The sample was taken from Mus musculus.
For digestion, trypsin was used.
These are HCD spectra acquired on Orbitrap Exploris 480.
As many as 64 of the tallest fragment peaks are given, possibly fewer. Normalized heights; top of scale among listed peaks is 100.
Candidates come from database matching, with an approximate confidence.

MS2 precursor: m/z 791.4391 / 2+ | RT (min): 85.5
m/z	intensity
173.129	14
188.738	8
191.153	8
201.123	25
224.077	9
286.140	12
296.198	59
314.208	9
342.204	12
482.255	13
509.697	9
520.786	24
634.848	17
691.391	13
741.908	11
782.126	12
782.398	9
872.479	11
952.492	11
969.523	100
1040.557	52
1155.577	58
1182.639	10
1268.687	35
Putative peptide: VTIIDAPGHRDFIK
Match confidence: near certain
Calculated monoisotopic mass: 1580.8675 Da | Error: -2.4 ppm | Share of listed intensity explained: 83% | Bond coverage: 7 of 13 | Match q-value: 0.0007 | Protein match: Elongation factor 1-alpha 1 (Eef1a1, P10126) | Location: 87-100 | Observed mass: 1580.864 Da
Fragment assignments: y8 969.523; b3-H2O 296.198; y10 1155.577; y9 1040.557; y11 1268.687; b2 201.123; y9 2+ 520.786; y11 2+ 634.848; a2 173.129; y12 2+ 691.391; internal IID 342.204; y13 2+ 741.908; y8-NH3 952.492; y7 872.479; b3 314.208